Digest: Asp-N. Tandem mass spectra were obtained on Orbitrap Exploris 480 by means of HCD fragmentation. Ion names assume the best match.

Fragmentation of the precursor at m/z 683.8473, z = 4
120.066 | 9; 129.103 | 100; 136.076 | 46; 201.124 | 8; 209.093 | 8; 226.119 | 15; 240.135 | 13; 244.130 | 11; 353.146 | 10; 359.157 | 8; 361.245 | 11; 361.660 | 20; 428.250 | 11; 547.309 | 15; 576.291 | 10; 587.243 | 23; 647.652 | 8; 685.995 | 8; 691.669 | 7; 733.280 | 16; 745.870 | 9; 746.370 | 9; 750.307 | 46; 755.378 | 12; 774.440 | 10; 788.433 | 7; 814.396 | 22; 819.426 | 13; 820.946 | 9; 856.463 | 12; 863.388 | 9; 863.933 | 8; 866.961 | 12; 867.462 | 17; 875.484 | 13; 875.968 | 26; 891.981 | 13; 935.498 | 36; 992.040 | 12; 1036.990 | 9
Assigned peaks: 120.066 -> y1 +T, 361.245 -> y3 +KL, 547.309 -> y5 +GE, 774.440 -> y7 +NL, 875.484 -> y8 +T, 820.946 -> y14^2+, 856.463 -> y15^2+ +A, 891.981 -> y16^2+ +A, 935.498 -> y17^2+ +S, 992.040 -> y18^2+ +I, 244.130 -> b2 +DK, 359.157 -> b3 +D, 587.243 -> b6 +GNG, 750.307 -> b7 +Y, 863.388 -> b8 +I, 745.870 -> b14^2+, 814.396 -> b15^2+ +H, 863.933 -> b16^2+ +V, 576.291 -> b16^3+, 1036.990 -> b19^2+ +MTN, 691.669 -> b19^3+, 226.119 -> b2-H2O, 733.280 -> b7-NH3, 201.124 -> internal-IS, 428.250 -> internal-LGEK, 136.076 -> Y immonium, 746.370 -> b14^2+ isotope
ID: DKDGNGYISAAELRHVMTNLGEKLT
How sure: 98%
PTMs: none
Monoisotopic mass: 2731.3599 Da
Precursor mass error: +0.1 ppm
Matched intensity: 62%
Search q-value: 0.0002
Precursor neutral mass: 2731.360 Da